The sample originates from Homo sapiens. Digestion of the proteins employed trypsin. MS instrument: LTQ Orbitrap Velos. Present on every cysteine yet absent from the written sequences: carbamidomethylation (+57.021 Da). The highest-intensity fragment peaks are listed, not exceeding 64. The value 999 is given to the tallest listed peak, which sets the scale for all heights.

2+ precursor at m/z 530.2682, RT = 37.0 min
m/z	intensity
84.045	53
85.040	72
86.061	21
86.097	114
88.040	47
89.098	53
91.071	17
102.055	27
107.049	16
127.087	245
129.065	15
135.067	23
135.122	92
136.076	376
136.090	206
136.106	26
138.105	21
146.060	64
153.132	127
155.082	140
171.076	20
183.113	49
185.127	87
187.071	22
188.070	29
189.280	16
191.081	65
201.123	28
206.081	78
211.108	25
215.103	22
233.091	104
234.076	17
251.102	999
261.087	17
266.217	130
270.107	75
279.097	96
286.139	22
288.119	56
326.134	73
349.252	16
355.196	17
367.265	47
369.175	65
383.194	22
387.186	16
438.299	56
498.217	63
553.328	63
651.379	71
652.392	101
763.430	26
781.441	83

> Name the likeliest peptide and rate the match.
DYEVDATLK(+6)
Reliability: 0.99
Also possible: -

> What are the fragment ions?
251.102 (a2+) | 136.076 (immonium Y) | 266.217 (y2+) | 153.132 (y1+) | 86.097 (immonium L/I) | 652.392 (y6+) | 279.097 (b2+) | 135.122 (y1-H2O+) | 781.441 (y7+) | 270.107 (internal DAT-H2O) | 553.328 (y5+) | 438.299 (y4+) | 288.119 (internal DAT) | 84.045 (immonium E-H2O) | 88.040 (a1+) | 367.265 (y3+) | 102.055 (immonium E) | 763.430 (y7-H2O+) | 136.106 (y1-NH3+) | 187.071 (internal DA) | 215.103 (internal VD) | 286.139 (internal VDA) | 261.087 (b2-H2O+) | 387.186 (internal VDAT) | 349.252 (y3-H2O+)

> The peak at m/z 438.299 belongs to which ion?
It is y4+ at m/z 438.299: the last 4 residues (ATLK), charge 1+.

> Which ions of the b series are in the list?
b2.

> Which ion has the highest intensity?
At m/z 251.102: a2+, corresponding to the first 2 residues (DY), charge 1+, minus CO.

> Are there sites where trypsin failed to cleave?
None present.